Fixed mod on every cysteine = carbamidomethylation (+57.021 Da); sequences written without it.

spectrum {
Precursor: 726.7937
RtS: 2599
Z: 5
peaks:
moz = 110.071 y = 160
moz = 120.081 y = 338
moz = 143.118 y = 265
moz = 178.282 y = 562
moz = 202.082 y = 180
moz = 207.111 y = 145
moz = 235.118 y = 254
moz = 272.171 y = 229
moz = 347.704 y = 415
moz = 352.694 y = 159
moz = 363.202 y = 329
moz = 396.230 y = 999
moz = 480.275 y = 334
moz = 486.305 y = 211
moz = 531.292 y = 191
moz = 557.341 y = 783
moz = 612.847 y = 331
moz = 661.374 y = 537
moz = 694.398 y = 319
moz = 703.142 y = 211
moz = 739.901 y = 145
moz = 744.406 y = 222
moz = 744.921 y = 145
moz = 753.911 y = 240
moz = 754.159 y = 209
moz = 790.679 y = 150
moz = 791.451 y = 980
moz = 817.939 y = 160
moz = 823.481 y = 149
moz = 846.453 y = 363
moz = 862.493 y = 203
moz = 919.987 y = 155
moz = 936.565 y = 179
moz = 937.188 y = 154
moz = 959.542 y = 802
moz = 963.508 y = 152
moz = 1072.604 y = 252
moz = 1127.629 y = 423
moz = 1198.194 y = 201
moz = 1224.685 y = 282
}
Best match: VGINSFGFGGSNVHIILRPNTQPPPAPAPHATLPR
Confidence in the match: fairly confident
Mods: none
Molecular formula: C165H257N49O44
Intensity explained: 68%
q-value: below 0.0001
Protein: Fatty acid synthase (FASN, P49327)
Position in protein: 388-422
Neutral mass: 3628.932 Da
Termini: one end was not made by the enzyme
Order not fixed by the main ion series: V1-I15, I16-Q22, P25-A26, T32-L33, P34-R35
Matched peaks:
110.071  immonium H
120.081  immonium F
202.082  int(NS)
235.118  int(PH)
272.171  y2
347.704  y6++
363.202  int(PPPA)
396.230  y7++
480.275  y9++
486.305  y4
531.292  int(PPPAPA)
557.341  y5
612.847  y12++
661.374  y13++
694.398  y6
791.451  y7
862.493  y8
959.542  y9
1072.604  y20++
1127.629  y11
1224.685  y12

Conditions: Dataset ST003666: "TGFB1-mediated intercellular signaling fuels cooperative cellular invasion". Sample from Homo sapiens. Recorded for this sample: material: conditioned medium; strain: leader subpopulation. Cleavage enzyme: trypsin. Which instrument and fragmentation? Thermo Orbitrap Fusion Lumos Tribrid and HCD.